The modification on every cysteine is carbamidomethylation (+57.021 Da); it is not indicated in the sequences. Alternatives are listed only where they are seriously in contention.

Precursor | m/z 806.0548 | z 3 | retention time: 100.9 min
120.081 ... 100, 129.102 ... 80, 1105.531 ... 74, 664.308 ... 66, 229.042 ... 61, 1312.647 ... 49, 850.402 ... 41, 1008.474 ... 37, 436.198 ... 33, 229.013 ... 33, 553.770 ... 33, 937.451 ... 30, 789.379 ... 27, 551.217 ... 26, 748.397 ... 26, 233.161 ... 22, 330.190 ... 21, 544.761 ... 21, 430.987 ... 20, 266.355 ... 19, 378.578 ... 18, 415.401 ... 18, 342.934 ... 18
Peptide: KEAPFSEFFLDPGTSVLDTCR
Estimated probability: 90%
Modifications: only the fixed ones
Calculated monoisotopic mass: 2415.1417 Da
Error: +0.4 ppm
Bond coverage: 7 of 20
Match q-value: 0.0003
Protein match: Tyrosine--tRNA ligase, mitochondrial (YARS2, Q9Y2Z4)
Residues: 394-414
Taxon: Homo sapiens
Peaks accounted for: 120.081 (imm(F)), 436.198 (y3), 544.761 (y10-NH3 2+), 551.217 (y4), 664.308 (y5), 789.379 (b7), 850.402 (y7), 1008.474 (y9), 1105.531 (y10)

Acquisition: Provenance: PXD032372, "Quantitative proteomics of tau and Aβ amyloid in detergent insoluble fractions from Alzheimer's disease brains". Organism: Homo sapiens. The sample was digested using Lys-N. The instrument was Orbitrap Eclipse, and the fragmentation method was HCD.